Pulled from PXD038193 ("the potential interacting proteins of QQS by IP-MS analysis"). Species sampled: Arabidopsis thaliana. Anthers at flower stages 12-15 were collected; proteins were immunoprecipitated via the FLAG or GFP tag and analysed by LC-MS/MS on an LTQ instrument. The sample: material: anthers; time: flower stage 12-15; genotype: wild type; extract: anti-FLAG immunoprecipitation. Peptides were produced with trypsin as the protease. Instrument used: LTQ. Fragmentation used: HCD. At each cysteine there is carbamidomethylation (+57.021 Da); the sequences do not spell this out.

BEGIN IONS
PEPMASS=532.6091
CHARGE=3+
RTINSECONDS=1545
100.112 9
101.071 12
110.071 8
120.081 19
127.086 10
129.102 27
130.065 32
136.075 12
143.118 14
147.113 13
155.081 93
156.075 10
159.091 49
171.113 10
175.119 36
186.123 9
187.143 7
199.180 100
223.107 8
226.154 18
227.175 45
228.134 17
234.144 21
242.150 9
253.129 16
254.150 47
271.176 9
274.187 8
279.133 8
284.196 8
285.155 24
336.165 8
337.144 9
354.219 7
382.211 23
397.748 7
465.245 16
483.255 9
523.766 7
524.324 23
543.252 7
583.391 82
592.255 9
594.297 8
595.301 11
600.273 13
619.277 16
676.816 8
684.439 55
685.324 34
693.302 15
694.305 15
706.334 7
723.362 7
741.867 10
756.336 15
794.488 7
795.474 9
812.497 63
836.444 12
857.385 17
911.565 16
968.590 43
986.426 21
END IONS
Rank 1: ILGLNVETHSENNR, probability 0.99
Mods: none
Formula: C66H110N22O24
Calculated mass: 1594.8063 Da
Bond coverage: 10 of 13
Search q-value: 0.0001
Order taken from the database: S10-N13
Ions assigned:
110.07,H immonium
175.12,y_1
199.18,a_2
227.18,b_2
284.20,b_3
285.16,int(GLN)
543.25,y_9++
600.27,y_10++
619.28,y_5
676.82,y_12-NH3++
685.32,y_12++
741.87,y_13++
756.34,y_6
857.39,y_7
986.43,y_8